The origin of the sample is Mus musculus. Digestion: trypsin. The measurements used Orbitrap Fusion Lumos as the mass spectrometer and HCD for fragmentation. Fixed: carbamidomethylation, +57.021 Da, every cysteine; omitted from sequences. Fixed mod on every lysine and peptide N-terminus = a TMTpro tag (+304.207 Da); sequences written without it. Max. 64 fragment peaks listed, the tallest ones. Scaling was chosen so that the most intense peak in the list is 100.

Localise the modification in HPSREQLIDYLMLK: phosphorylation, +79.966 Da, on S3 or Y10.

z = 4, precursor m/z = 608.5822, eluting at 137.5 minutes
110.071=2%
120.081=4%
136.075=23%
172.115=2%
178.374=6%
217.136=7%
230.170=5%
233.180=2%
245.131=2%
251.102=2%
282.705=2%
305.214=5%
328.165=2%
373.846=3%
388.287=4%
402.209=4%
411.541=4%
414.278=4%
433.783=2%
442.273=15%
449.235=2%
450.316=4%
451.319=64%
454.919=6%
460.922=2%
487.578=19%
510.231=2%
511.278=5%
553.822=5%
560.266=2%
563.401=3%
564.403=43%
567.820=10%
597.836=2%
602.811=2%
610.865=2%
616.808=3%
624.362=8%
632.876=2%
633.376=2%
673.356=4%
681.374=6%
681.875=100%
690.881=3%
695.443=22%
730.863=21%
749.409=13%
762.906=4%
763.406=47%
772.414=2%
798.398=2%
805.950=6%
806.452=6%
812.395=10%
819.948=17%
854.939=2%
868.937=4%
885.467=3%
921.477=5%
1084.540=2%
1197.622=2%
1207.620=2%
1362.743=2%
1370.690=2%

The peptide is HPS(ph)REQLIDYLMLK, with the modification on S3. It is S3, and not Y10, that fits b7 3+ at 411.541, b9 3+ at 487.578 and b9 2+ at 730.863.

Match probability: 0.99
Marked peaks: immonium H at 110.071, immonium Y at 136.075, int(LM-CO) at 217.136, int(LM) at 245.131, y2 2+ at 282.705, intact tag at 305.214, b6 3+ at 373.846, b7 3+ at 411.541, a1 at 414.278, b1 at 442.273, b8 3+ at 449.235, y1 at 451.319, b9 3+ at 487.578, b6-H3PO4 2+ at 511.278, b6 2+ at 560.266, y2 at 564.403, b7-H3PO4 2+ at 567.820, b7 2+ at 616.808, b8-H3PO4 2+ at 624.362, b8 2+ at 673.356, b9-H3PO4 2+ at 681.875, y3 at 695.443, b9 2+ at 730.863, b10-H3PO4 2+ at 763.406, b10 2+ at 812.395, b11-H3PO4 2+ at 819.948, b11 2+ at 868.937, b12-H3PO4 2+ at 885.467, b9-H3PO4 at 1362.743